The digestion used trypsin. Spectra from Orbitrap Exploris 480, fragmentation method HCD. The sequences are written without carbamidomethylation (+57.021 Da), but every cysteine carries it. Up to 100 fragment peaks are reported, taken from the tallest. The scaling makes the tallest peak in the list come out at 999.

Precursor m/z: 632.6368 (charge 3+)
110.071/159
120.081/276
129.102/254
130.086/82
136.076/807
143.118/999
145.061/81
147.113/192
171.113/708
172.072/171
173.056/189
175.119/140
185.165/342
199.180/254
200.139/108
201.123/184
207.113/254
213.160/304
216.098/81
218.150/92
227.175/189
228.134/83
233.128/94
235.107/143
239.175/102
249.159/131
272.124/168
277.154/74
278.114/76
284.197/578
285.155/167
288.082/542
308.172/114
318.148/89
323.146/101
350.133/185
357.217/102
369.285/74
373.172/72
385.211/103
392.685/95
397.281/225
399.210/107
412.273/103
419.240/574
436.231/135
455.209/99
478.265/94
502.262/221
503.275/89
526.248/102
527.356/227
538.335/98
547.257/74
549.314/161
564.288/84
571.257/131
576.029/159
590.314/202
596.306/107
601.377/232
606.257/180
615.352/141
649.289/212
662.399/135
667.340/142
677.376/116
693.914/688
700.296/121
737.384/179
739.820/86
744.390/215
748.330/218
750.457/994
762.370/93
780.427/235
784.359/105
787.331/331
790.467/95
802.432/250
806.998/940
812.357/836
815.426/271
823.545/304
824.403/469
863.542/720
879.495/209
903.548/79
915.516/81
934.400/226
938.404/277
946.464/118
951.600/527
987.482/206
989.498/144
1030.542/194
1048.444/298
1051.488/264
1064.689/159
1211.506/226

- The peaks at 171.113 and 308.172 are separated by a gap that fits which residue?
  Difference 137.059, in line with histidine (H) (residue mass 137.059).

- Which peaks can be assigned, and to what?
  147.113: y1
590.314: y5
737.384: y6
987.482: y8
171.113: b2
308.172: b3
649.289: b6
812.357: b7
455.209: b8++
129.102: y1-H2O
130.086: y1-NH3
571.257: b10-H2O++
143.118: a2
784.359: a7
110.071: imm(H)
120.081: imm(F)
136.076: imm(Y)

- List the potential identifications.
  GIHPEDYPYSFSNEIK
Match probability: 0.90
Likely interfering peptide: DGDIGNIYNFSEGDHSR, charge 3, m/z 632.61; its peaks: b2 173.056, y1 175.119, b3 288.082, y3 399.210, y6 700.296, y7 787.331, y8 934.400, y9 1048.444, y10 1211.506